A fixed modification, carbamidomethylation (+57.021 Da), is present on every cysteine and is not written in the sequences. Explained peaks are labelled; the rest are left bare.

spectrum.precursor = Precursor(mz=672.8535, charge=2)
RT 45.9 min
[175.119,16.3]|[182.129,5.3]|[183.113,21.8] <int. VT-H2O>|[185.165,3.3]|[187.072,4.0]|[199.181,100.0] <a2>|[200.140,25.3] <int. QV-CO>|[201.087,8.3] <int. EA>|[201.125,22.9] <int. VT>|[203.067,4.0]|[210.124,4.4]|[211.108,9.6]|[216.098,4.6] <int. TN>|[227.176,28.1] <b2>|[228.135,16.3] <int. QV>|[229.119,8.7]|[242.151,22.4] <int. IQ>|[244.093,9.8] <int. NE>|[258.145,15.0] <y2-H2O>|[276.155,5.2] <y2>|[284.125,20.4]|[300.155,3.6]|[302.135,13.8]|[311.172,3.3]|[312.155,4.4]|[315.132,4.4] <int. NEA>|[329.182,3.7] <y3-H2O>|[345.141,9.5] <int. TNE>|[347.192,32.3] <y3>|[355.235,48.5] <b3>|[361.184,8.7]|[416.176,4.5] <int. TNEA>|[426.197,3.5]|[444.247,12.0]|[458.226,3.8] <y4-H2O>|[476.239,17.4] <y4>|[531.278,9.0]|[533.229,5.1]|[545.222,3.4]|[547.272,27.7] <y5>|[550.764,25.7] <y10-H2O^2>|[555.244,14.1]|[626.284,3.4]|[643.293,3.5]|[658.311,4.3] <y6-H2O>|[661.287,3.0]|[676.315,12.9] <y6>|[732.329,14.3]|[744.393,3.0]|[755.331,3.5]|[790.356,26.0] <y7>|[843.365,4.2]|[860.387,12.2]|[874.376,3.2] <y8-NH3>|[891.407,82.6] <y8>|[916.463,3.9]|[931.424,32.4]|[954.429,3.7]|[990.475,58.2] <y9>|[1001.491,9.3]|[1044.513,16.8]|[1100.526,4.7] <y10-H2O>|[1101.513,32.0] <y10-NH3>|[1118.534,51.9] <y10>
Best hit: LIQVTNEAEAEK [0.99]
Mods: none | Theoretical neutral mass: 1343.6933 Da | Error: -0.6 ppm | Precursor neutral mass: 1343.692 Da

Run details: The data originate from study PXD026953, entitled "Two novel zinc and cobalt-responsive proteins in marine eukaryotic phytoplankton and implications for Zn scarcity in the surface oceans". Experimental condition: organism: Thalassiosira pseudonana; strain: CCMP1335; material: whole cells; treatment: cobalt added (no zinc); time: log phase; medium: EDTA-buffered trace metal seawater medium. Digestion enzyme: trypsin. The mass spectrometer used for acquisition was Q Exactive.